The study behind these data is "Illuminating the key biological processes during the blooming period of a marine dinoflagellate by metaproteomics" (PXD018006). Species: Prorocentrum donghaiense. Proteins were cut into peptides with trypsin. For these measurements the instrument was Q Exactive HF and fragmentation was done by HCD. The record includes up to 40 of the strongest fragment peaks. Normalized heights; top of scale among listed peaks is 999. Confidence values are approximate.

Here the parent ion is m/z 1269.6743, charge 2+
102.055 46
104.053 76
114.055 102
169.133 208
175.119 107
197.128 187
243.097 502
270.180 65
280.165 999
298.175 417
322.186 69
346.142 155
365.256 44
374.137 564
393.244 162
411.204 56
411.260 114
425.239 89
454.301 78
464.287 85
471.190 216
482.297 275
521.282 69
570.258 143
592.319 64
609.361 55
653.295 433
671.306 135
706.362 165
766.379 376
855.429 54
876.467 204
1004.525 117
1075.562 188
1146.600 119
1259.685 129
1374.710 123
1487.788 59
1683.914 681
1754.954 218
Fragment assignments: 175.12 (y1), 322.19 (y2), 521.28 (y4), 592.32 (y5), 706.36 (y6), 876.47 (y8), 1004.53 (y9), 1075.56 (y10), 1146.60 (y11), 1259.69 (y12), 1374.71 (y13), 1487.79 (y14), 1683.91 (y16), 1754.95 (y17), 114.06 (b1), 243.10 (b2), 374.14 (b3), 471.19 (b4), 570.26 (b5), 671.31 (b6), 855.43 (b8), 653.30 (b6-H2O), 766.38 (b7-H2O), 346.14 (a3), 169.13 (internal PV-CO), 197.13 (internal PV), 280.17 (internal PVT-H2O), 298.18 (internal PVT), 411.26 (internal PVTL), 425.24 (internal PVID), 482.30 (internal PVTLA), 609.36 (internal PVIDLA), 102.06 (imm. E), 104.05 (imm. M)
Peptide: [Acetyl]-AEMPVTLAPVIDLAAQGINAQAFR - 0.99
Modified residues: acetylation on the N-terminus; Chemical formula: C113H184N30O34S; Theoretical neutral mass: 2537.3312 Da; Mass error: +1.1 ppm; Observed mass: 2537.334 Da; Residues whose order the peaks leave open: P9-V10, G17-I18, Q21-A22